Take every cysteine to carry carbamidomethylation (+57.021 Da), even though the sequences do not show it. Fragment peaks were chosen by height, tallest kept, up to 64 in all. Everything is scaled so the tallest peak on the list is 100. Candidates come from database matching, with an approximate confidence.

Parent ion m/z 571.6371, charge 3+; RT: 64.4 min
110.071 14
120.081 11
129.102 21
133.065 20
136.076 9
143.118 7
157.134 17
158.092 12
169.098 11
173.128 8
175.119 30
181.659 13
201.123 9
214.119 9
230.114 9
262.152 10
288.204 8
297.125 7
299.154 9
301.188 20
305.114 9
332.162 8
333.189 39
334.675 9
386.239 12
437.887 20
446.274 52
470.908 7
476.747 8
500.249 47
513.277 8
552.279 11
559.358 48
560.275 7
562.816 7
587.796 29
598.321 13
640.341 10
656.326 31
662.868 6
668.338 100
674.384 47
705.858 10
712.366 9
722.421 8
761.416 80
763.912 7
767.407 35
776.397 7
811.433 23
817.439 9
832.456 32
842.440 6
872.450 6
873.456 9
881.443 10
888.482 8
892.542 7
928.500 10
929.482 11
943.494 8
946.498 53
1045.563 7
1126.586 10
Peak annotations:
120.08 b2-18(2+)
158.09 y1-17
169.10 int(PA)
175.12 y1
214.12 int(VN)
262.15 y2
299.15 b6(2+)
333.19 y3
334.68 b7(2+)
446.27 y4
476.75 b10(2+)
500.25 b5
559.36 y5
598.32 y12-18(2+)
640.34 a7
668.34 b7
674.38 y6
761.42 y7
767.41 b8
832.46 y8
881.44 b9
946.50 y9
1045.56 y10
Assignment: KQGGEPAVNASDLIASR
Confidence: 99%
Modified residues: none
Formula: C71H121N23O26
Explained intensity: 60%
Bond coverage: 12 of 16
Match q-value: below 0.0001
Precursor neutral mass: 1711.889 Da

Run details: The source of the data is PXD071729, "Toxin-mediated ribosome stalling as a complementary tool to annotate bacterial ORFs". Source organism: Mycobacterium tuberculosis H37Rv. Proteins were cut into peptides with trypsin. Measured on Orbitrap Eclipse.